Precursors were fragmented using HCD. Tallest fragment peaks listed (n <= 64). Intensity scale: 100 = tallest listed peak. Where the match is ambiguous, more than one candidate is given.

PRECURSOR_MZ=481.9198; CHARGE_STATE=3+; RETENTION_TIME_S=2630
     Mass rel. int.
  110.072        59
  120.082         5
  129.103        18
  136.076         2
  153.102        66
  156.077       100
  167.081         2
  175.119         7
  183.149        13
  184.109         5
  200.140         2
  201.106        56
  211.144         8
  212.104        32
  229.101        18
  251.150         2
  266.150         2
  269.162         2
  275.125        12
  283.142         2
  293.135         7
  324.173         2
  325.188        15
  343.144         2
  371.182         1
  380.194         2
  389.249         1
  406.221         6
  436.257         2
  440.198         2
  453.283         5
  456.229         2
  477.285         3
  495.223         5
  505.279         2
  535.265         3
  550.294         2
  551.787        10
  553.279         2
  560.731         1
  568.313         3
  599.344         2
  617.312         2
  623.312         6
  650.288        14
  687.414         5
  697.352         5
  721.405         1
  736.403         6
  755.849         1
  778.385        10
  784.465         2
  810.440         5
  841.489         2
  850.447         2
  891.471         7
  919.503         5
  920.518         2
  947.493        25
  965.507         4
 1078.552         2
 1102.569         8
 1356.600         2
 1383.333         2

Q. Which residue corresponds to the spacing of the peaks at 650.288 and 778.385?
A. The gap is 128.097, which matches lysine (K), residue mass 128.095.

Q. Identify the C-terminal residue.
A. Histidine (H)

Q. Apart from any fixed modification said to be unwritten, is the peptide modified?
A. Modifications to report: none.

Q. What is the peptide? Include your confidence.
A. LPMPNLKDELHH
Confidence in the match: firm

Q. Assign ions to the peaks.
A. [(110.072, "imm. H"), (156.077, "y1"), (183.149, "a2"), (184.109, "int. PN-28"), (201.106, "int. PM-28"), (211.144, "b2"), (212.104, "int. PN"), (229.101, "int. PM"), (251.150, "int. LH"), (275.125, "y2-18"), (293.135, "y2"), (324.173, "b3-18"), (325.188, "int. PNL"), (343.144, "int. MPN"), (380.194, "int. ELH"), (406.221, "y3"), (440.198, "int. PMPN"), (453.283, "int. PNLK"), (456.229, "int. MPNL"), (495.223, "int. DELH"), (535.265, "y4"), (551.787, "y9^2+"), (553.279, "b5"), (568.313, "int. PNLKD"), (617.312, "y10^2+"), (650.288, "y5"), (697.352, "int. PNLKDE"), (778.385, "y6"), (891.471, "y7"), (1102.569, "y9")]

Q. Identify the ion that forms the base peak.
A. Peak m/z 156.077 -> y1: the last residue (H), charge 1+.

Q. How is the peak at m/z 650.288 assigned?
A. The ion y5 accounts for m/z 650.288: the last 5 residues (DELHH), charge 1+.